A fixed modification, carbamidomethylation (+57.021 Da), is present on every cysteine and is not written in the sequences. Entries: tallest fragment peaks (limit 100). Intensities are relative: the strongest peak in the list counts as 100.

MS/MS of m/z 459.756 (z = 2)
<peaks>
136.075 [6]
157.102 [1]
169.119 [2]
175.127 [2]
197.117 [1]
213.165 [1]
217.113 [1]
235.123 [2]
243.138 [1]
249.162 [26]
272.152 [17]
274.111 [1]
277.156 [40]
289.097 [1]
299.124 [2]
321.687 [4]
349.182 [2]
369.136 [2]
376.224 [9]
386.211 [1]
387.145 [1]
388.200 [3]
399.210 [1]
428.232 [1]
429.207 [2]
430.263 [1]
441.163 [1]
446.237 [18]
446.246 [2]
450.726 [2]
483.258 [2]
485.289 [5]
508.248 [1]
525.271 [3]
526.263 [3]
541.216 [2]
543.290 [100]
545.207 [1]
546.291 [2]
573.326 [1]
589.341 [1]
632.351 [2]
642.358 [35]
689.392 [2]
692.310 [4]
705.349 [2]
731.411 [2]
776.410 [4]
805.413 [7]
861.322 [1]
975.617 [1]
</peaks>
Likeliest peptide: LYVPPSSR
Probability correct: 99%
Other contenders: none close
Formula: C42H67N11O12; Calculated mass: 917.4971 Da; Bonds covered: 5 of 7; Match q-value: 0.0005
Fragment assignments: 349.182 -> y3; 446.237 -> y4; 543.290 -> y5; 272.152 -> y5^2; 642.358 -> y6; 321.687 -> y6^2; 805.413 -> y7; 277.156 -> b2; 376.224 -> b3; 428.232 -> y4-H2O; 429.207 -> y4-NH3; 526.263 -> y5-NH3; 249.162 -> a2; 136.075 -> Imm-Y

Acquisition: The sample was sourced from Arabidopsis thaliana. The proteins had been digested by trypsin. The peptides were measured on TripleTOF 5600.